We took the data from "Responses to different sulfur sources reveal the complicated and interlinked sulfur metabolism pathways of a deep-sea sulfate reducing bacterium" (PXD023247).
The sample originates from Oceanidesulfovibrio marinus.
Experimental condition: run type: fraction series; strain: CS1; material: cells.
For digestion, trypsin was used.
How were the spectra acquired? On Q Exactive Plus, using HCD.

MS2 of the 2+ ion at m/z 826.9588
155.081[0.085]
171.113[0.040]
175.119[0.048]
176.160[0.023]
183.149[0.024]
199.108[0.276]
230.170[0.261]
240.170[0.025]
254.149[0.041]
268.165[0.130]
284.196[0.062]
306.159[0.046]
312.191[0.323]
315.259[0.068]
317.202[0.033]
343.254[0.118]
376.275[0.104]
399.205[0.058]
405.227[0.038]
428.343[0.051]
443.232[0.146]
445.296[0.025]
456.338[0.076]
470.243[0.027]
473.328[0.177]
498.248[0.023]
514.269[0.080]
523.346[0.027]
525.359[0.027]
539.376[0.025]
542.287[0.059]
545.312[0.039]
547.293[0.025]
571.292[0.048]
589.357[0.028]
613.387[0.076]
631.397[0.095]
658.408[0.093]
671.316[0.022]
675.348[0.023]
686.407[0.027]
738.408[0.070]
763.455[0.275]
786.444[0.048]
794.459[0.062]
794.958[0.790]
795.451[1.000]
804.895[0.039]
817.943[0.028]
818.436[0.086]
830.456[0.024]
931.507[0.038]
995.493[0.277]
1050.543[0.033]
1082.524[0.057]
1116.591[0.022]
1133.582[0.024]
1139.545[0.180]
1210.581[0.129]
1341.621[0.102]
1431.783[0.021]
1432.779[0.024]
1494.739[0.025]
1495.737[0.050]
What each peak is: 376.275 y1, 473.328 y2, 658.408 y4, 830.456 y6, 1050.543 y8, 343.254 b1, 456.338 b2, 1133.582 y9-CH4SO, 539.376 b3-CH4SO, 931.507 b7-CH4SO, 1116.591 b9-CH4SO, 315.259 a1, 428.343 a2, 794.958 precursor-CH4SO++, 230.170 cleaved tag
Peptide call: [TMT6plex]-IIM[Oxidation]GYGDNAPK[TMT6plex]
Confidence: very high, 99%
Alternatives: none
Modifications: a TMT 6/10/11-plex tag on the N-terminus, oxidation on M3 and a TMT 6/10/11-plex tag on K11; Molecular formula: C68[13C]8H123N15[15N]2O21S; Calculated mass: 1651.9009 Da; Mass error: +1.3 ppm; Explained intensity: 30%; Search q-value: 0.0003; Protein's organism: Oceanidesulfovibrio marinus